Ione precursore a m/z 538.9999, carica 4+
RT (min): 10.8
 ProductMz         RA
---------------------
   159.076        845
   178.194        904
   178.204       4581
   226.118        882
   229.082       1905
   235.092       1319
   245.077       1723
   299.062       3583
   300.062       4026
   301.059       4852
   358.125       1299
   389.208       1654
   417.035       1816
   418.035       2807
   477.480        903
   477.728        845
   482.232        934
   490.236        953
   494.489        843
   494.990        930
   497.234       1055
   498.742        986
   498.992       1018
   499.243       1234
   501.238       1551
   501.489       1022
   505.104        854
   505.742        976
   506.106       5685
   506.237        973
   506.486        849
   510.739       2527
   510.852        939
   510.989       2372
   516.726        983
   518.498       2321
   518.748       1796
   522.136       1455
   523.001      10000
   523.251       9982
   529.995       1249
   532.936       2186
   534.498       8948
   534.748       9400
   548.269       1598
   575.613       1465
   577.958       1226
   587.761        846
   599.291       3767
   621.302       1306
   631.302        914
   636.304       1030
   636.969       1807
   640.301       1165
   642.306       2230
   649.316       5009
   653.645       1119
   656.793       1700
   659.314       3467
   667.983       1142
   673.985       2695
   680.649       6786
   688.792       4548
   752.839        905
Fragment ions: 235.09 -> y2, 548.27 -> y5, 649.32 -> y6, 389.21 -> y7^2, 490.24 -> y9^2, 575.61 -> y16^3, 599.29 -> y17^3, 642.31 -> y18^3, 680.65 -> y19^3, 510.74 -> y19^4, 229.08 -> b2, 358.13 -> b3, 516.73 -> b9^2, 587.76 -> b11^2, 688.79 -> b13^2, 752.84 -> b14^2, 640.30 -> b18^3, 673.99 -> b19^3, 631.30 -> y6-H2O, 523.00 -> p-CH4SO^4, 534.50 -> p-H2O^4, 534.75 -> p-NH3^4, 510.99 -> y19^4+i, 523.25 -> p-CH4SO^4+i
Ranking:
1. [Acetyl]-ADEAKM[Oxidation]RGDAASDKTKQGTD, probability 99%
Calculated monoisotopic mass: 2151.9702 Da; Error: +0.1 ppm; Share of listed intensity explained: 55%; Protein: Uncharacterized protein (LOC112284879, A9SG80); Protein's organism: Physcomitrium patens; Neutral mass: 2151.970 Da

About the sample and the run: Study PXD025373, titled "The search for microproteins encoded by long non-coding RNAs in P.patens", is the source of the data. Origin (species): Physcomitrium patens. Recorded for this sample: material: gametophore; extract: endogenous peptides. Enzyme: none (no digestion step). Recorded with HCD fragmentation (instrument: Q Exactive HF).